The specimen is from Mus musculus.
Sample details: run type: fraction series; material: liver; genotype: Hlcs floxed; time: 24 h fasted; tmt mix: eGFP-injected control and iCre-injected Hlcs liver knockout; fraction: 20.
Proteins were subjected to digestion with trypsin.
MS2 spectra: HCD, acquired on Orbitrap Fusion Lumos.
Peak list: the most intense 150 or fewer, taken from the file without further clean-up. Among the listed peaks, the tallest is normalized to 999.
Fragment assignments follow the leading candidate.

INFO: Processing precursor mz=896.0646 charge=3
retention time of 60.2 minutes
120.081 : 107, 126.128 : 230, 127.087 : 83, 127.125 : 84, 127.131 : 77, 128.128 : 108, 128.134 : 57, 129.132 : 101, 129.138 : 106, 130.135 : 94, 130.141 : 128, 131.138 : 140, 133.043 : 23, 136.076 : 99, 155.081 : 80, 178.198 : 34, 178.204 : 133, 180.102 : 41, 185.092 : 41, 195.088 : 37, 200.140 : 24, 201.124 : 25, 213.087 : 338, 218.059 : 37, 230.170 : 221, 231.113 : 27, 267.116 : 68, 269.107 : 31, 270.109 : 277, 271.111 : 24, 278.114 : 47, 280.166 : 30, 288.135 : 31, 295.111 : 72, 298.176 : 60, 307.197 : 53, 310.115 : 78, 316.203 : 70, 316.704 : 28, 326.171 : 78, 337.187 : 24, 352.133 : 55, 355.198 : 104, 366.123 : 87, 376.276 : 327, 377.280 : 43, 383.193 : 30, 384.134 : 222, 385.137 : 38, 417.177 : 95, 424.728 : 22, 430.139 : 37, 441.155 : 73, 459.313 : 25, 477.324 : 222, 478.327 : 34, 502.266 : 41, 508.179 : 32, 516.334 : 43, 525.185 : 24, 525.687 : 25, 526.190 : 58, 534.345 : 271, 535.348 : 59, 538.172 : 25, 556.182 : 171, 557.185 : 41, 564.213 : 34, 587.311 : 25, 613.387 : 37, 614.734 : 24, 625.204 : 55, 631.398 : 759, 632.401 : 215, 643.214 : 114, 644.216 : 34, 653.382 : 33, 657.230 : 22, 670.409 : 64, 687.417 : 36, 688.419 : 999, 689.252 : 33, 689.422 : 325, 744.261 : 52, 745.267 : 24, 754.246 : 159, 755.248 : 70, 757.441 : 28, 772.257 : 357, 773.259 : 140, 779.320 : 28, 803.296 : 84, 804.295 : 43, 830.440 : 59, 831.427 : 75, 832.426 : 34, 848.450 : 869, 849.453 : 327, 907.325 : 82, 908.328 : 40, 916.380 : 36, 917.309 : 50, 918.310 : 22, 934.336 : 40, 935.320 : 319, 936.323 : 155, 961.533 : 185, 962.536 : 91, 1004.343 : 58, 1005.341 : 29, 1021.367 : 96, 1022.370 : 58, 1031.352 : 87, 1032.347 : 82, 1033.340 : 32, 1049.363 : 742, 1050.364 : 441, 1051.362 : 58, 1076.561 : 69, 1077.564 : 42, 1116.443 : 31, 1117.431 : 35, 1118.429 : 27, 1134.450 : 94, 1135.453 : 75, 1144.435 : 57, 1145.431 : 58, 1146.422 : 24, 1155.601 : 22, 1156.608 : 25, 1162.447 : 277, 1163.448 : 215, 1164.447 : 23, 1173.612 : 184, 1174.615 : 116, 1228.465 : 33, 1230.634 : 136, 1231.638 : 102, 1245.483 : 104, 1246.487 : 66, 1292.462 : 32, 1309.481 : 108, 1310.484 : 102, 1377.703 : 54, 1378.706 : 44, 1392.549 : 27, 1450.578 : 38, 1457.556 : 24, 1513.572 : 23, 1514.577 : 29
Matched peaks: 120.081 [imm(F)] | 126.128 [reporter ion] | 127.087 [GP-CO internal] | 127.125 [reporter ion] | 127.131 [reporter ion] | 128.128 [reporter ion] | 128.134 [reporter ion] | 129.132 [reporter ion] | 129.138 [reporter ion] | 130.135 [reporter ion] | 130.141 [reporter ion] | 131.138 [reporter ion] | 133.043 [imm(C(cam))] | 136.076 [imm(Y)] | 155.081 [GP internal] | 185.092 [PD-CO internal] | 195.088 [HG internal] | 213.087 [PD internal] | 218.059 [C[+57.0215]G internal] | 230.170 [intact tag] | 267.116 [M[+15.9949]F-CO internal] | 269.107 [MH internal] | 270.109 [GPD internal] | 271.111 [GPD internal 13C] | 278.114 [YN internal] | 295.111 [M[+15.9949]F internal] | 307.197 [y4-H2O²⁺] | 310.115 [HGD internal] | 316.203 [y4²⁺] | 316.704 [y4²⁺ 13C] | 326.171 [PDI internal] | 352.133 [M[+15.9949]FG internal] | 366.123 [b3-H2O] | 376.276 [y1] | 377.280 [y1 13C] | 383.193 [GPDI internal] | 384.134 [b3] | 385.137 [b3 13C] | 417.177 [FGPD internal] | 424.728 [y6²⁺] | 441.155 [b4] | 459.313 [y2-H2O] | 477.324 [y2] | 478.327 [y2 13C] | 516.334 [y3-H2O] | 525.185 [b9²⁺] | 525.687 [b9²⁺ 13C] | 534.345 [y3] | 535.348 [y3 13C] | 538.172 [b5-H2O] | 556.182 [b5] | 557.185 [b5 13C] | 587.311 [y9²⁺] | 613.387 [y4-H2O] | 625.204 [b6-H2O] | 631.398 [y4] | 632.401 [y4 13C] | 643.214 [b6] | 644.216 [b6 13C] | 670.409 [y5-H2O] | 688.419 [y5] | 689.422 [y5 13C] | 744.261 [a7] | 745.267 [a7 13C] | 754.246 [b7-H2O] | 755.248 [b7-H2O 13C] | 772.257 [b7] | 773.259 [b7 13C] | 830.440 [y6-H2O] | 831.427 [y6-NH3] | 832.426 [y6-NH3 13C] | 848.450 [y6] | 849.453 [y6 13C] | 907.325 [a8] | 908.328 [a8 13C] | 917.309 [b8-H2O] | 918.310 [b8-H2O 13C] | 935.320 [b8] | 936.323 [b8 13C] | 961.533 [y7] | 962.536 [y7 13C] | 1021.367 [a9] | 1022.370 [a9 13C] | 1031.352 [b9-H2O] | 1032.347 [b9-H2O 13C] | 1049.363 [b9] | 1050.364 [b9 13C] | 1051.362 [b9 13C2] | 1076.561 [y8] | 1077.564 [y8 13C] | 1134.450 [a10] | 1135.453 [a10 13C] | 1144.435 [b10-H2O] | 1145.431 [b10-NH3] | 1155.601 [y9-H2O] | 1156.608 [y9-H2O 13C] | 1162.447 [b10] | 1163.448 [b10 13C] | 1164.447 [b10 13C2] | 1173.612 [y9] | 1174.615 [y9 13C] | 1230.634 [y10] | 1231.638 [y10 13C] | 1245.483 [b11-CH4SO] | 1246.487 [b11-CH4SO 13C] | 1292.462 [b11-NH3] | 1309.481 [b11] | 1310.484 [b11 13C] | 1377.703 [y11] | 1378.706 [y11 13C] | 1392.549 [b12-CH4SO] | 1513.572 [b13] | 1514.577 [b13 13C]
Match: DMHGDSEYNIM[+15.9949]FGPDIC[+57.0215]GPGTK[+229.1629]
Confidence in the match: firm, 99%
Modifications: oxidation on M11, carbamidomethylation on C17 and a TMT 6/10/11-plex tag on K22; Cleavages seen: 19 of 21; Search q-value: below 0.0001; Protein's organism: Mus musculus; Measured neutral mass: 2685.172 Da; Residues whose order the peaks leave open: D1-H3